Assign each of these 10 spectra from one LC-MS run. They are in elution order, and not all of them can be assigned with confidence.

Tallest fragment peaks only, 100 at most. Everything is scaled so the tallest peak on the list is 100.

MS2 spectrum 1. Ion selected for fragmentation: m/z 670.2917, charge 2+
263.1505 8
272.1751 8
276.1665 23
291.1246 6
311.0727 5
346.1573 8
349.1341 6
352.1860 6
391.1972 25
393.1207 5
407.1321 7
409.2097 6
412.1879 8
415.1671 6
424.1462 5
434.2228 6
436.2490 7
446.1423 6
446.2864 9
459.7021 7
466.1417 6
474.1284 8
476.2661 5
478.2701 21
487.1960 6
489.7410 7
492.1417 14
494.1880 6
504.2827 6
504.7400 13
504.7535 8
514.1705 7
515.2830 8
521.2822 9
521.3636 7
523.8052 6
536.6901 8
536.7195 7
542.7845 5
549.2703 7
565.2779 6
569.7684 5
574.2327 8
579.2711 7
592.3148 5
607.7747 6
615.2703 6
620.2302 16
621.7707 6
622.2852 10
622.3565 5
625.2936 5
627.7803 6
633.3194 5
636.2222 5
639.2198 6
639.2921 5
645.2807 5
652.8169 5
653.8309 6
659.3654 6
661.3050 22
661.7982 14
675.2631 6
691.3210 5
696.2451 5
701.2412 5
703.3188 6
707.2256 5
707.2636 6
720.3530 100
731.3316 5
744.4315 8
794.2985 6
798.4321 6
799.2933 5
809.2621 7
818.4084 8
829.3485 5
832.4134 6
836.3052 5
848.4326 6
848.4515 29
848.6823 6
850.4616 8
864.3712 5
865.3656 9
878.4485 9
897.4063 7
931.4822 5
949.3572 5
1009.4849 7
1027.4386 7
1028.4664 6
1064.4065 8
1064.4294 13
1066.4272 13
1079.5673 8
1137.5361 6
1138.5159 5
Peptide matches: unassigned

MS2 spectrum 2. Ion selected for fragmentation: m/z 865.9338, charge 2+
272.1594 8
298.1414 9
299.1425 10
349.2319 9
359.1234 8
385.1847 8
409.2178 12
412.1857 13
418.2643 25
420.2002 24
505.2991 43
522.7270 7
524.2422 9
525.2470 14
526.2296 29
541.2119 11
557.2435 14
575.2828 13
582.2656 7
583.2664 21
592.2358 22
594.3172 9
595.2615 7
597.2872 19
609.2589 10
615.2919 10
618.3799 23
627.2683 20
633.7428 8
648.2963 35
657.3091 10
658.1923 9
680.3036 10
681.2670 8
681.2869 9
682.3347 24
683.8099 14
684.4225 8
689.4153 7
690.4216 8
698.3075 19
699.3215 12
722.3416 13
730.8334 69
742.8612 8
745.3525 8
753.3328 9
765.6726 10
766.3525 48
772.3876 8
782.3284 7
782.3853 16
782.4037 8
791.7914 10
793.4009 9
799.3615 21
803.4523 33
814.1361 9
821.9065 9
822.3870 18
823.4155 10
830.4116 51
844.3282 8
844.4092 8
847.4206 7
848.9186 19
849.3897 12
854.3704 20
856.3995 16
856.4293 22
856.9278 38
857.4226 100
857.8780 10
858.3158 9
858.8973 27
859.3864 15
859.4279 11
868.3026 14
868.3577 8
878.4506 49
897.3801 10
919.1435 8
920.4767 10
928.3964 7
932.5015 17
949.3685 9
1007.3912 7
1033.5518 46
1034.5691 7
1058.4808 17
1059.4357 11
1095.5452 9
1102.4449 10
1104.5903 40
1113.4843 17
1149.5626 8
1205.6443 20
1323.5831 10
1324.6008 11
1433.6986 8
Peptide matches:
1. S(-18.01)VENNTATENAISAVTK [50%]
2. SVE(-18.01)NNTATENAISAVTK [35%]
Fragment matches for the leading candidate: {"272.1594": "internal-AIS", "298.1414": "b3", "412.1857": "b4", "418.2643": "y4", "505.2991": "y5", "526.2296": "b5", "594.3172": "y12-18^2", "609.2589": "b6-18", "618.3799": "y6", "627.2683": "b6", "680.3036": "b7-18", "681.2869": "b7-17", "689.4153": "y7", "698.3075": "b7", "782.3284": "b8-17", "799.3615": "b8", "803.4523": "y8", "856.9278": "precursor-18^2", "857.4226": "precursor-17^2", "928.3964": "b9", "932.5015": "y9", "1033.5518": "y10", "1104.5903": "y11", "1113.4843": "b11", "1205.6443": "y12", "1433.6986": "y14"}

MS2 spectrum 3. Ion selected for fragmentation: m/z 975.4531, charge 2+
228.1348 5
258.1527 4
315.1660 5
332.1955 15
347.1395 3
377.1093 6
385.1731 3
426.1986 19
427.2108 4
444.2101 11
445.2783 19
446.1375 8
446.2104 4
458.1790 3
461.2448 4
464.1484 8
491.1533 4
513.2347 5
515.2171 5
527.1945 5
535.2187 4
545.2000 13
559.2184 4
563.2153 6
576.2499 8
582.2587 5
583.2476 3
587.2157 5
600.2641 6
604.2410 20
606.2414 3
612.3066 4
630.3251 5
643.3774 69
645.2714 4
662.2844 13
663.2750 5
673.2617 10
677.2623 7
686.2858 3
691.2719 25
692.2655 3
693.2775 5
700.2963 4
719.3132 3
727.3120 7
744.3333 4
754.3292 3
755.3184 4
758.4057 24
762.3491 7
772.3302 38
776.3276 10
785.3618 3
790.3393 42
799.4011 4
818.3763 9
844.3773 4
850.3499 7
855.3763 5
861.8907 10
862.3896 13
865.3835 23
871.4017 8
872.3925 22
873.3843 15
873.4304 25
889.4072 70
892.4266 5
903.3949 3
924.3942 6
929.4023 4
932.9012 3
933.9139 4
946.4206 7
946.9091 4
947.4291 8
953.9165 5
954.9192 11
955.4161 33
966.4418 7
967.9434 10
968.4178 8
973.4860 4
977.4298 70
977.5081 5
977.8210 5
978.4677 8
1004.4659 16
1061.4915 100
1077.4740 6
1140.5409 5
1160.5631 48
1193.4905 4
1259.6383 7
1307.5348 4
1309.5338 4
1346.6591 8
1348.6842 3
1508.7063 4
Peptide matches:
1. NISEC(+57.02)SVVGIDDS(+27.99)TLGQK [40%]
2. NISEC(+57.02)SVVGIDDST(+27.99)LGQK [35%]
3. NISEC(+57.02)SVVGIDDSTLGQK(+27.99) [10%]
Fragment matches for the leading candidate: {"228.1348": "b2", "315.1660": "b3", "332.1955": "y3", "347.1395": "internal-C(+57.02)SV", "377.1093": "internal-SEC(+57.02)", "426.1986": "b4-18", "444.2101": "b4", "445.2783": "y4", "587.2157": "b5-17", "604.2410": "b5", "630.3251": "y12^2", "663.2750": "a6", "673.2617": "b6-18", "691.2719": "b6", "762.3491": "a7", "772.3302": "b7-18", "790.3393": "b7", "818.3763": "y15^2", "861.8907": "y16^2", "862.3896": "y16^2 M+1", "871.4017": "b8-18", "872.3925": "b8-17", "873.3843": "y8-18", "889.4072": "b8", "929.4023": "b9-17", "946.4206": "b9", "947.4291": "b9 M+1", "966.4418": "precursor-18^2", "1061.4915": "y10", "1160.5631": "y11", "1259.6383": "y12", "1346.6591": "y13"}

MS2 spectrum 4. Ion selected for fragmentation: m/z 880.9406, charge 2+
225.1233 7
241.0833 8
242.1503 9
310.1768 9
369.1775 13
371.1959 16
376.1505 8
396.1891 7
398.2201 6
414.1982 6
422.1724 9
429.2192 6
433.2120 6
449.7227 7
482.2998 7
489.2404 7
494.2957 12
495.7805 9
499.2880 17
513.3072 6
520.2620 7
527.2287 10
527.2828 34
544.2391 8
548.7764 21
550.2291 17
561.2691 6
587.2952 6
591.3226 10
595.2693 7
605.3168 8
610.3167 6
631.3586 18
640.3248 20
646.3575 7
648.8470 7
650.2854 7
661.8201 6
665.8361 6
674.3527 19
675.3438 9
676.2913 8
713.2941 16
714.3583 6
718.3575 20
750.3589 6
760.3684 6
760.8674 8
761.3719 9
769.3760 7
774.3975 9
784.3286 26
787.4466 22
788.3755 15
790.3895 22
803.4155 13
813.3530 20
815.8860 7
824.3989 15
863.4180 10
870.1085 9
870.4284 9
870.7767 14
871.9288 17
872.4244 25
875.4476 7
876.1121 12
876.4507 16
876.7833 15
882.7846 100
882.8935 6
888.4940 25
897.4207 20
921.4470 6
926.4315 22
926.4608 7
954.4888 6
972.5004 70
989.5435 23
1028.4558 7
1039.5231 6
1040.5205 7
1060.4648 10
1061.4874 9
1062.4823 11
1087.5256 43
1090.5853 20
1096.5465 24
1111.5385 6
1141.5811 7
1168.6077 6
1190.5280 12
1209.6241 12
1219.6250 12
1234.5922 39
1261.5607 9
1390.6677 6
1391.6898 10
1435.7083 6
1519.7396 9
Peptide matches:
1. IQEGVFDPTNEVN(+0.98)GIK [65%]
2. IQEGVFDPTN(+0.98)EVNGIK [25%]
Fragment matches for the leading candidate: {"225.1233": "b2-17", "242.1503": "b2", "371.1959": "b3", "414.1982": "internal-QEGV", "429.2192": "y8-18^2", "433.2120": "internal-EGVF", "499.2880": "a5", "527.2828": "b5", "646.3575": "a6", "674.3527": "b6", "760.3684": "y14^2", "760.8674": "y14^2 M+1", "761.3719": "y14^2 M+2", "774.3975": "y7", "815.8860": "y15-17^2", "824.3989": "y15^2", "871.9288": "precursor-18^2", "872.4244": "precursor-17^2", "875.4476": "y8", "954.4888": "y9-18", "972.5004": "y9", "1087.5256": "y10", "1234.5922": "y11", "1519.7396": "y14"}

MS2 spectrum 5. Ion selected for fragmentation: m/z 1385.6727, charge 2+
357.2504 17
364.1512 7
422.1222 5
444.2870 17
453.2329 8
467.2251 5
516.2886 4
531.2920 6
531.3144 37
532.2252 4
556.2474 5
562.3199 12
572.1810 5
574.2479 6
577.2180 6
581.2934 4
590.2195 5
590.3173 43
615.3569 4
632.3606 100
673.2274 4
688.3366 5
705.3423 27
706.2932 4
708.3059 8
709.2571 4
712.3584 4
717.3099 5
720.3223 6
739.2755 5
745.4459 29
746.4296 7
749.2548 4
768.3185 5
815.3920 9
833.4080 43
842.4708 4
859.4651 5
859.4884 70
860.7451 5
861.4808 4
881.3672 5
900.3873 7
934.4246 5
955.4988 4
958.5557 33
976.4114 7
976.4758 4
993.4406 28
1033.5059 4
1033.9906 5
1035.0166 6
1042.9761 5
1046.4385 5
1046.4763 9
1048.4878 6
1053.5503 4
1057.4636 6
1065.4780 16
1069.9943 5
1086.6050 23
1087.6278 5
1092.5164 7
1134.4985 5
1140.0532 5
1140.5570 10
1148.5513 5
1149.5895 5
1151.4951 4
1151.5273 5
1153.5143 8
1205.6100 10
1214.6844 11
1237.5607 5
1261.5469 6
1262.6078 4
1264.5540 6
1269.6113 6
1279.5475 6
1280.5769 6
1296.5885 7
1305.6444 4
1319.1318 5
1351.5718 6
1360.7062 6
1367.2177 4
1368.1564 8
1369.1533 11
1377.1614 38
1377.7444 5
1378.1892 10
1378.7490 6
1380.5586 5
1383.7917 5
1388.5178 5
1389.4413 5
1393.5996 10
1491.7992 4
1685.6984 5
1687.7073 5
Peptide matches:
1. FSELIEQ(+0.98)C(+57.02)AAQNYQQVNLTSSLPK at M+1 [30%]
2. FSELIEQC(+57.02)AAQ(+0.98)NYQQVNLTSSLPK at M+1 [30%]
3. FSELIEQC(+57.02)AAQN(+0.98)YQQVNLTSSLPK at M+1 [15%]
4. FSELIEQC(+57.02)AAQNYQQVNLTSSLPK at M+2 [10%]
Fragment matches for the leading candidate: {"357.2504": "y3", "364.1512": "b3", "444.2870": "y4", "531.3144": "y5", "590.3173": "b5", "632.3606": "y6", "745.4459": "y7", "842.4708": "y8-17", "859.4884": "y8", "958.5557": "y9", "1086.6050": "y10", "1214.6844": "y11", "1261.5469": "b11-17", "1360.7062": "y12-17", "1377.7444": "y12", "1378.7490": "y12 M+1", "1491.7992": "y13"}

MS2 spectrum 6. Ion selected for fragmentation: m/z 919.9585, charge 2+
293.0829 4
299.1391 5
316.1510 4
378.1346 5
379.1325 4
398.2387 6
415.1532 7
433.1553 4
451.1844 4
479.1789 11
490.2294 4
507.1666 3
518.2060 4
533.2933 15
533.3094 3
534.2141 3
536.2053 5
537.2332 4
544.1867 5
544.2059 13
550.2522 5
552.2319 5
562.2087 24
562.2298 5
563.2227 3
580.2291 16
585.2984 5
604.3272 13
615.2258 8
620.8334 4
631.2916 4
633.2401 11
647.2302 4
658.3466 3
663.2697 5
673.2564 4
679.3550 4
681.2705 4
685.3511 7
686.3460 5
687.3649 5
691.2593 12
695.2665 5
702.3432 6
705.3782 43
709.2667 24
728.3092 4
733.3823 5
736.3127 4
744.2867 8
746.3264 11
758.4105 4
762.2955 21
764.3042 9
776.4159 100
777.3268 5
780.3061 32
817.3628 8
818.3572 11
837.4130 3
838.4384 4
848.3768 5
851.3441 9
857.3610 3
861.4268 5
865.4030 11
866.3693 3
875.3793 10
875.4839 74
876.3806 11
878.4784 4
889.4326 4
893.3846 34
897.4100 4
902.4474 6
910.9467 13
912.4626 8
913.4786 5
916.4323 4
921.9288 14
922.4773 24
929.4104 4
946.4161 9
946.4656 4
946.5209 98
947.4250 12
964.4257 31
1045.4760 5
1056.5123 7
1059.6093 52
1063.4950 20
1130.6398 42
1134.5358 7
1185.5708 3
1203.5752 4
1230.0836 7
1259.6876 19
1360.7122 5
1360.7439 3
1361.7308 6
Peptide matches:
1. FDDTTQ(+0.98)ALAVATATVEGK [70%]
Fragment matches: {"316.1510": "y3-17", "378.1346": "b3", "433.1553": "internal-DDTT", "451.1844": "a4", "479.1789": "b4", "533.2933": "y5", "552.2319": "a5", "562.2087": "b5-18", "580.2291": "b5", "604.3272": "y6", "681.2705": "a6", "687.3649": "y7-18", "691.2593": "b6-18", "705.3782": "y7", "709.2667": "b6", "758.4105": "y8-18", "762.2955": "b7-18", "776.4159": "y8", "780.3061": "b7", "837.4130": "y17-18^2", "875.3793": "b8-18", "875.4839": "y9", "876.3806": "b8-18 M+1", "893.3846": "b8", "910.9467": "precursor-18^2", "946.4161": "b9-18", "946.5209": "y10", "964.4257": "b9", "1045.4760": "b10-18", "1059.6093": "y11", "1063.4950": "b10", "1130.6398": "y12", "1134.5358": "b11", "1259.6876": "y13", "1360.7439": "y14"}

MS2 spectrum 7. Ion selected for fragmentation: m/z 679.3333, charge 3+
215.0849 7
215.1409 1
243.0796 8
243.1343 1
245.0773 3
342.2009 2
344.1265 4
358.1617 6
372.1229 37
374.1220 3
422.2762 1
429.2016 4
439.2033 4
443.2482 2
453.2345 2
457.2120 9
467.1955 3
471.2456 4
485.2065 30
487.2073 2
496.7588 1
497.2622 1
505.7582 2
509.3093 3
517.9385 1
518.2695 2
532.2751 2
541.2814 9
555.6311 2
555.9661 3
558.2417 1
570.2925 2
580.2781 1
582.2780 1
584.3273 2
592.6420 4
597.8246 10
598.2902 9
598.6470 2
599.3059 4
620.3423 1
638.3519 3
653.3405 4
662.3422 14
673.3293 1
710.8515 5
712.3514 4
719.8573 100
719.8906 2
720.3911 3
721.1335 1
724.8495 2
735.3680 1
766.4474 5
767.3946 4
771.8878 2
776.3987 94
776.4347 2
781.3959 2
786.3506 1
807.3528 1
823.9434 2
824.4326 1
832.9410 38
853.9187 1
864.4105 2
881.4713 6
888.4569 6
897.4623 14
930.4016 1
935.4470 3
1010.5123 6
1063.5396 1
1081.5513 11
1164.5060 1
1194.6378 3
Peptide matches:
1. C(+39.99)VELIDEIAEDKESFKK [75%]
Fragment matches: {"215.0849": "a2", "215.1409": "internal-EL-28", "243.0796": "b2", "243.1343": "internal-EL", "245.0773": "internal-DE", "342.2009": "internal-VEL", "344.1265": "a3", "358.1617": "internal-IDE", "372.1229": "b3", "422.2762": "y3", "429.2016": "internal-DEIA", "457.2120": "a4", "467.1955": "b4-18", "471.2456": "internal-ELID", "485.2065": "b4", "496.7588": "y8-18^2", "497.2622": "y8-18^2 M+1", "505.7582": "y8^2", "509.3093": "y4", "532.2751": "y9-18^2", "541.2814": "y9^2", "555.6311": "y14^3", "555.9661": "y14^3 M+1", "570.2925": "a5", "580.2781": "b5-18", "597.8246": "y10^2", "598.2902": "b5", "598.6470": "y15^3", "620.3423": "y5-18", "638.3519": "y5", "653.3405": "y11-18^2", "662.3422": "y11^2", "673.3293": "precursor-18^3", "710.8515": "y12-18^2", "719.8573": "y12^2", "766.4474": "y6", "767.3946": "y13-18^2", "776.3987": "y13^2", "823.9434": "y14-18^2", "824.4326": "y14-17^2", "832.9410": "y14^2", "881.4713": "y7", "888.4569": "y15-18^2", "897.4623": "y15^2", "1010.5123": "y8", "1063.5396": "y9-18", "1081.5513": "y9", "1194.6378": "y10"}

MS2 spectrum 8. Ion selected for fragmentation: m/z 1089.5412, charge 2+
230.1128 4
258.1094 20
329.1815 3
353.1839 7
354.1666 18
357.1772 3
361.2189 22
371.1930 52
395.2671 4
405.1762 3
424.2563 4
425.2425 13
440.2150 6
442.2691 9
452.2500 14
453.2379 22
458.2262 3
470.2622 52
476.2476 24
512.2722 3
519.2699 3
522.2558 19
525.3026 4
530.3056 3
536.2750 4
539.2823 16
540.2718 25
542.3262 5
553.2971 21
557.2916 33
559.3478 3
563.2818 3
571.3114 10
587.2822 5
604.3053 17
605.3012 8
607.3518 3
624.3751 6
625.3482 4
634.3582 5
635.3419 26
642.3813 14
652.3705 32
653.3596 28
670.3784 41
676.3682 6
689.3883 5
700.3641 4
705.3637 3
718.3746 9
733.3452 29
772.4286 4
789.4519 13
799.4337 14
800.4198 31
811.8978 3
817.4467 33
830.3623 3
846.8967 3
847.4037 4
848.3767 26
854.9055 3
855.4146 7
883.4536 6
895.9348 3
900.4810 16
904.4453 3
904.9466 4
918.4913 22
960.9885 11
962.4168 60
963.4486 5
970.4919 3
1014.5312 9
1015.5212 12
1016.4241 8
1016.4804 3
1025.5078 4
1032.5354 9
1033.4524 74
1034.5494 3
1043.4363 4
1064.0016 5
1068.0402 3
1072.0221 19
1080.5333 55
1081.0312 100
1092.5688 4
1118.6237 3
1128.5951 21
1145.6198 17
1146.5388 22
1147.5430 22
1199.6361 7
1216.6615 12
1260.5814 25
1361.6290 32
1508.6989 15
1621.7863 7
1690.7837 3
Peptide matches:
1. QELVSLFTNLANDEQDSVR [75%]
Fragment matches: {"230.1128": "a2", "258.1094": "b2", "329.1815": "internal-TNL", "353.1839": "b3-18", "354.1666": "b3-17", "361.2189": "y3", "371.1930": "b3", "442.2691": "a4", "452.2500": "b4-18", "453.2379": "b4-17", "470.2622": "b4", "476.2476": "y4", "539.2823": "b5-18", "540.2718": "b5-17", "557.2916": "b5", "587.2822": "y5-17", "604.3053": "y5", "642.3813": "a6", "652.3705": "b6-18", "670.3784": "b6", "733.3452": "y6", "789.4519": "a7", "799.4337": "b7-18", "800.4198": "b7-17", "817.4467": "b7", "830.3623": "y7-18", "848.3767": "y7", "854.9055": "y15^2", "895.9348": "y16-17^2", "900.4810": "b8-18", "904.4453": "y16^2", "904.9466": "y16^2 M+1", "918.4913": "b8", "960.9885": "y17^2", "962.4168": "y8", "1014.5312": "b9-18", "1016.4241": "y9-17", "1025.5078": "y18^2", "1032.5354": "b9", "1033.4524": "y9", "1080.5333": "precursor-18^2", "1081.0312": "precursor-17^2", "1128.5951": "b10-17", "1145.6198": "b10", "1146.5388": "y10", "1147.5430": "y10 M+1", "1199.6361": "b11-17", "1216.6615": "b11", "1260.5814": "y11", "1361.6290": "y12", "1508.6989": "y13", "1621.7863": "y14"}

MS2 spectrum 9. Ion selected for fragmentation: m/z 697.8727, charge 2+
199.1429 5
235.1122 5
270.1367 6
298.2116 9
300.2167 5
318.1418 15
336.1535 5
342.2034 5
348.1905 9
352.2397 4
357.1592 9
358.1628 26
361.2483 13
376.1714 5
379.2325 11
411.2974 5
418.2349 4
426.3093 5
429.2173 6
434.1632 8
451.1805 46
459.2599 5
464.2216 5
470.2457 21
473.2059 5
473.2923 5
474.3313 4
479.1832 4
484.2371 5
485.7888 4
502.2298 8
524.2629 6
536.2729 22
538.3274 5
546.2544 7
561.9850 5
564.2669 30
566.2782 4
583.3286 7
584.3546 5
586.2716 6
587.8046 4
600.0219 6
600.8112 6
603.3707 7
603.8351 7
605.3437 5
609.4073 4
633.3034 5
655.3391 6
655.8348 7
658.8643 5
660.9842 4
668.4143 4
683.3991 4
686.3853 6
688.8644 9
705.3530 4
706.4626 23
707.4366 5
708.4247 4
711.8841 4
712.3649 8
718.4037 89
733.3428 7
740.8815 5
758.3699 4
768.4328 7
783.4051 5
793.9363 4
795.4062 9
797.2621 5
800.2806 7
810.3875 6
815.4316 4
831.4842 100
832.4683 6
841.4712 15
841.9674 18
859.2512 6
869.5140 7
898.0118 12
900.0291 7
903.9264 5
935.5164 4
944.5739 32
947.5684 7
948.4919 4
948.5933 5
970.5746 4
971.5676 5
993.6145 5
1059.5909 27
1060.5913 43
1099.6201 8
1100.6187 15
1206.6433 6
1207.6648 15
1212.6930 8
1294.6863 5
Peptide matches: no confident match

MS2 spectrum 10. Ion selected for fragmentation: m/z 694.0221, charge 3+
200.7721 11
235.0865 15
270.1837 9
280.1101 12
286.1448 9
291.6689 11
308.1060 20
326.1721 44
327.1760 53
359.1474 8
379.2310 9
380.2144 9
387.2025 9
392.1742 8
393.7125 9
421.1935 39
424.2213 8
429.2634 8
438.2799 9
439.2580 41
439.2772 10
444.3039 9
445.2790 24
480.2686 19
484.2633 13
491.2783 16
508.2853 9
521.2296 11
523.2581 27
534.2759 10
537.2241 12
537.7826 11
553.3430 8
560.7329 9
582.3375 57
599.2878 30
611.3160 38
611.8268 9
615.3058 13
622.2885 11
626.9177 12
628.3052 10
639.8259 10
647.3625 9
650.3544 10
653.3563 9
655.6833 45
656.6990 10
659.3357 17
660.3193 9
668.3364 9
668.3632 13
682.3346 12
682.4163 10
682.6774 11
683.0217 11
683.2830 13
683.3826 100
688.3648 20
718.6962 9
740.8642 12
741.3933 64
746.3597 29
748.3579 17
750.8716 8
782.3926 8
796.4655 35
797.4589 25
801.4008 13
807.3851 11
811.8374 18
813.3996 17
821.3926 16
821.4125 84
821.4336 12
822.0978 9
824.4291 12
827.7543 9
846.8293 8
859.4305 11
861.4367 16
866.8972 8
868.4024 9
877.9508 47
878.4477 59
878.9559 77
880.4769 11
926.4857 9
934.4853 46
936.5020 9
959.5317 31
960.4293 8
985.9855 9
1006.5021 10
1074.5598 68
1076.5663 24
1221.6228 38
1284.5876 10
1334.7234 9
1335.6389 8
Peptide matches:
1. DPLLC(+57.02)FLFDYITHGLAK(+57.02) [55%]
2. DPLLC(+57.02)FLFDYITH(+57.02)GLAK [10%]
Fragment matches for the leading candidate: {"280.1101": "internal-C(+57.02)F-28", "291.6689": "y5^2", "308.1060": "internal-C(+57.02)F", "326.1721": "b3", "421.1935": "internal-LC(+57.02)F", "439.2580": "b4", "445.2790": "y4", "480.2686": "y8^2", "523.2581": "internal-FLFD", "534.2759": "internal-LLC(+57.02)F", "537.7826": "y9^2", "582.3375": "y5", "599.2878": "b5", "611.3160": "y10^2", "655.6833": "y16^3", "659.3357": "y11-17^2", "683.3826": "y6", "741.3933": "y12^2", "746.3597": "b6", "796.4655": "y7", "821.4125": "y13^2", "859.4305": "b7", "877.9508": "y14^2", "878.4477": "y14^2 M+1", "878.9559": "y14^2 M+2", "934.4853": "y15^2", "959.5317": "y8", "1006.5021": "b8", "1074.5598": "y9", "1221.6228": "y10", "1284.5876": "b10", "1334.7234": "y11"}

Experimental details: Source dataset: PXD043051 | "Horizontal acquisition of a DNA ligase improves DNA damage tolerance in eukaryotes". The sample material stems from Adineta vaga. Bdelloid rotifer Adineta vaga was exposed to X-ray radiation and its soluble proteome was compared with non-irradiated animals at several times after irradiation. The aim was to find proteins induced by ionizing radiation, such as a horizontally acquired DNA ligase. Experimental condition: material: whole animal soluble protein extract. Digest: trypsin. Instrument | timsTOF Pro.